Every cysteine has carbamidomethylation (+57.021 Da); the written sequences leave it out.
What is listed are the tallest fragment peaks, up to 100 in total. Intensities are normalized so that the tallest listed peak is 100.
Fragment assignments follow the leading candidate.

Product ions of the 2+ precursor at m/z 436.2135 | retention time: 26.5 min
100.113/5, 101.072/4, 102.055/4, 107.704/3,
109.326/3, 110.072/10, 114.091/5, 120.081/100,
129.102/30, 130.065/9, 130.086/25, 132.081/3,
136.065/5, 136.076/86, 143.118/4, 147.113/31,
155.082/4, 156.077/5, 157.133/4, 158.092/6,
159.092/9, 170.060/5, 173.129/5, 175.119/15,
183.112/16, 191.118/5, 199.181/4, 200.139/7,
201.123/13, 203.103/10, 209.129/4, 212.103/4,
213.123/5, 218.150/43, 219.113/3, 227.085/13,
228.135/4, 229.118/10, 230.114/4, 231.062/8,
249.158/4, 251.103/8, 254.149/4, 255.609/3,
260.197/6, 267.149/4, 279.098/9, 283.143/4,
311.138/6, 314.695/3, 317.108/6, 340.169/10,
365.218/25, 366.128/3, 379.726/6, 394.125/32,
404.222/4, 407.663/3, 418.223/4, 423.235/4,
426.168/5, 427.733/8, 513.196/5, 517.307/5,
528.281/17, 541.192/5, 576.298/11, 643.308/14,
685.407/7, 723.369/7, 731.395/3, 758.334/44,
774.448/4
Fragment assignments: 120.081 imm F, 129.102 y1-H2O, 130.086 y1-NH3, 136.076 imm Y, 147.113 y1, 191.118 internal FA-CO, 200.139 y2-H2O, 201.123 a2, 218.150 y2, 219.113 internal FA, 229.118 b2, 231.062 internal DD, 251.103 internal DY-CO, 279.098 internal DY, 283.143 internal YF-CO, 311.138 internal YF, 365.218 y3, 394.125 internal DDY, 426.168 internal DYF, 528.281 y4, 541.192 internal DDYF, 643.308 y5, 758.334 y6
Candidate sequences:
1. IDDYFAK (confidence 99%)
PTMs: none | Elemental formula: C41H58N8O13 | Calculated mass: 870.4123 Da | Mass error: +0.1 ppm | Intensity explained: 65% | Bond coverage: 6 of 6

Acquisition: Protease used: trypsin. Spectra from Q Exactive HF, fragmentation method HCD.